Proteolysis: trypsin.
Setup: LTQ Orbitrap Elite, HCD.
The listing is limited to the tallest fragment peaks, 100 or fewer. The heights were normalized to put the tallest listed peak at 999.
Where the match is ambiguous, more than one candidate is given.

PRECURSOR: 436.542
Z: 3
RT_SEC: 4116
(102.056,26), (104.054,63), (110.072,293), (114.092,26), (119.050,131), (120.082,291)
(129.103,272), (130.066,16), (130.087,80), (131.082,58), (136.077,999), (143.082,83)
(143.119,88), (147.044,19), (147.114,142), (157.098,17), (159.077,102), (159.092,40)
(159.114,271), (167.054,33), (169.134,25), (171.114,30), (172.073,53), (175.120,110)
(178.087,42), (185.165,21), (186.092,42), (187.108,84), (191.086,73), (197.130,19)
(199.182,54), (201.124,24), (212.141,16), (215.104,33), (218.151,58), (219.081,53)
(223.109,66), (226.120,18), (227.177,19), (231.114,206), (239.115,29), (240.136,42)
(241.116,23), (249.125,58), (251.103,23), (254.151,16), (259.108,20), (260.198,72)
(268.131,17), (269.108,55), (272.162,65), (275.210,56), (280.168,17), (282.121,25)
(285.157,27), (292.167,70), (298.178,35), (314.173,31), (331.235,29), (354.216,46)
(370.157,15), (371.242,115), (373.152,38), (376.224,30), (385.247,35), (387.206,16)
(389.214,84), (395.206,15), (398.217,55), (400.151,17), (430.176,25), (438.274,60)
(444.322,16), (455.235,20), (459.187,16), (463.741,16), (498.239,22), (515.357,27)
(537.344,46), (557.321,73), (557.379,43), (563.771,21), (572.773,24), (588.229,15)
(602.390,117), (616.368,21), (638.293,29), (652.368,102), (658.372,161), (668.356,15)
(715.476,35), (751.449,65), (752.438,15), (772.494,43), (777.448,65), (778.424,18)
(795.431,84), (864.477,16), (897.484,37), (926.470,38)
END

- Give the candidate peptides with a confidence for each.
  YSMMHTWPVR
How sure: confident, 99%

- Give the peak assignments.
  * 175.120 = y(1)
* 371.242 = y(3)
* 557.321 = y(4)
* 658.372 = y(5)
* 795.431 = y(6)
* 398.217 = y(6)++
* 926.470 = y(7)
* 463.741 = y(7)++
* 572.773 = y(9)++
* 251.103 = b(2)
* 354.216 = y(3)-NH3
* 389.214 = y(6)-H2O++
* 563.771 = y(9)-H2O++
* 223.109 = a(2)
* 370.157 = internal-MHT
* 400.151 = internal-MMH
* 104.054 = immonium M
* 110.072 = immonium H
* 136.077 = immonium Y
* 159.092 = immonium W

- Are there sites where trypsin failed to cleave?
  No, none.